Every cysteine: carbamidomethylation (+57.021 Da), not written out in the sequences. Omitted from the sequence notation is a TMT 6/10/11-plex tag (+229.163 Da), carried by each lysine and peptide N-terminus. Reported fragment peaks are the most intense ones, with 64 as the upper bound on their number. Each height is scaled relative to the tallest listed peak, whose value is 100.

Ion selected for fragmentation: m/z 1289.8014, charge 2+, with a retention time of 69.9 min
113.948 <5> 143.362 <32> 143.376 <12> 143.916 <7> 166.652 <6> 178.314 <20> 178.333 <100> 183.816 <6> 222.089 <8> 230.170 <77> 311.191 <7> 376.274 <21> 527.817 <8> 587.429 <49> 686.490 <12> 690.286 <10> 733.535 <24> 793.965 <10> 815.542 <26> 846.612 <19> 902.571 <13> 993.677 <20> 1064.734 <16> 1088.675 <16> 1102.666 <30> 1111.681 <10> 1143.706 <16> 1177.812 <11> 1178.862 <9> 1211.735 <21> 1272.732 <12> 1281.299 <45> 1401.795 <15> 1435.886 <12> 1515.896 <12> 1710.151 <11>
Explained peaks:
230.170 → intact tag
376.274 → y1
587.429 → b1
686.490 → b2
733.535 → y2
815.542 → b3
846.612 → y3
902.571 → b4
993.677 → y4
1064.734 → y5
1143.706 → b6
1177.812 → y6
1272.732 → b7
1281.299 → precursor-NH3^2
1401.795 → b8
1435.886 → y8
Best hit: KVESLQEEIAFLKK (very high)
PTMs: only the fixed ones | Theoretical neutral mass: 2577.5917 Da | Precursor error: -1.3 ppm | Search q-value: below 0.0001 | Neutral mass: 2577.588 Da | Order not shown by the fragments: L5-Q6

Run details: The origin of the sample is Homo sapiens. Recorded for this sample: material: cultured cells. enzyme=trypsin. The spectra come from Orbitrap Fusion Lumos, and fragmentation was by HCD.